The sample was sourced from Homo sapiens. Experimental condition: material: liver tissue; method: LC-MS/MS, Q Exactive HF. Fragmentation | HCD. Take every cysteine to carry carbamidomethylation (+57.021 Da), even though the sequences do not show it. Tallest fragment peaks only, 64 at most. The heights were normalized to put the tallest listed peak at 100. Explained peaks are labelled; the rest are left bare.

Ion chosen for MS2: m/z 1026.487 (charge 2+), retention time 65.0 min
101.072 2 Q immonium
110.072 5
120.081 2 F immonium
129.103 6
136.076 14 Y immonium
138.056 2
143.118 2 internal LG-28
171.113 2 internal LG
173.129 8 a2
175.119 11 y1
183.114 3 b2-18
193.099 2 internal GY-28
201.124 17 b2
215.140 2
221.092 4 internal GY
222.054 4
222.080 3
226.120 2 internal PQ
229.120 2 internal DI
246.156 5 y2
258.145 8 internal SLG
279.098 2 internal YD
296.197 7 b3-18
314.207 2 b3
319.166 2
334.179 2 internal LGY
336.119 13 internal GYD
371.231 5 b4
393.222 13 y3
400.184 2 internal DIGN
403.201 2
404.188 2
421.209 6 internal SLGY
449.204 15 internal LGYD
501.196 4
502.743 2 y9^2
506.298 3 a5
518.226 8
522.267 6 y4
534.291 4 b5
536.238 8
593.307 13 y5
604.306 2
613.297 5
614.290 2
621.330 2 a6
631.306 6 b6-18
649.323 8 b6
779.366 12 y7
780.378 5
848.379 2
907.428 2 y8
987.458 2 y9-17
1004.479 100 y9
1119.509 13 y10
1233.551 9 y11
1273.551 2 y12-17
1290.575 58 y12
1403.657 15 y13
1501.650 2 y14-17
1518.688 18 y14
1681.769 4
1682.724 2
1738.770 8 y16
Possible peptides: {"ISLGYDIGNDPQGEAEFAR": "secure, 99%"}
PTMs: none
Elemental formula: C89H134N24O32
Calculated monoisotopic mass: 2050.9596 Da
Explained intensity: 86%
Protein: Alpha-actinin-1 (ACTN1, P12814)